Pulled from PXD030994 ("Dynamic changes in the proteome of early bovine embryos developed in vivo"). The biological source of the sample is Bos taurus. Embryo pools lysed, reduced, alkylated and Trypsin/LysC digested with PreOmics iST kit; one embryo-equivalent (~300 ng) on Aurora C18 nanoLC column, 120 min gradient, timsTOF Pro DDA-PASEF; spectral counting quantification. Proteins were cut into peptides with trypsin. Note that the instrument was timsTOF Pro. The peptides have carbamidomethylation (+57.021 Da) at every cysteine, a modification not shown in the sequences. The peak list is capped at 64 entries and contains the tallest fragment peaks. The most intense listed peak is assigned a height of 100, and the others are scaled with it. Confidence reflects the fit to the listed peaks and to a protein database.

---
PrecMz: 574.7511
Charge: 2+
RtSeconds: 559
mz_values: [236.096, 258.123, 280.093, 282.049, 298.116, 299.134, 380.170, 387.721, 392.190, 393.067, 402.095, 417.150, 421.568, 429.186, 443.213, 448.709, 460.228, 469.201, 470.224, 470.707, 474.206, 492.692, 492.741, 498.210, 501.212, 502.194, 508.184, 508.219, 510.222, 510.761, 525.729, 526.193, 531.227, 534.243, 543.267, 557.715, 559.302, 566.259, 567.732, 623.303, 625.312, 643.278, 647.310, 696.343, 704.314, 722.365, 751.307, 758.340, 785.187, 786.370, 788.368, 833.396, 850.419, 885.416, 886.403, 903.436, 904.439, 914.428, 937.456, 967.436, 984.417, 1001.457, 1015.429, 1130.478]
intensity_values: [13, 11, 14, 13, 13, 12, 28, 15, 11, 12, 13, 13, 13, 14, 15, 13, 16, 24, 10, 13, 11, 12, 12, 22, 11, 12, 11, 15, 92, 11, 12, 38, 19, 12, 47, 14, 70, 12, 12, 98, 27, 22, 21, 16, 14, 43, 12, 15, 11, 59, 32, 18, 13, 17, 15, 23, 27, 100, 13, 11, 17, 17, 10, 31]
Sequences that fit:
1. M(+15.99)SQYLESM(+15.99)K 0.99
Molecular formula: C47H77N11O18S2 | Monoisotopic mass: 1147.4889 Da | Precursor error: -1.1 ppm | Observed mass: 1147.488 Da | Residues whose order the peaks leave open: E6-K9
Fragment matches:
y7+: 914.428
y5+: 623.303
y4+: 510.222
y6+: 786.370
y6-CH4SO+: 722.365
b4+: 526.193
y8-NH3+: 984.417
y8+: 1001.457
y8-CH4SO+: 937.456
y7-H2O++: 448.709
b3-CH4SO+: 299.134
b4-H2O+: 508.184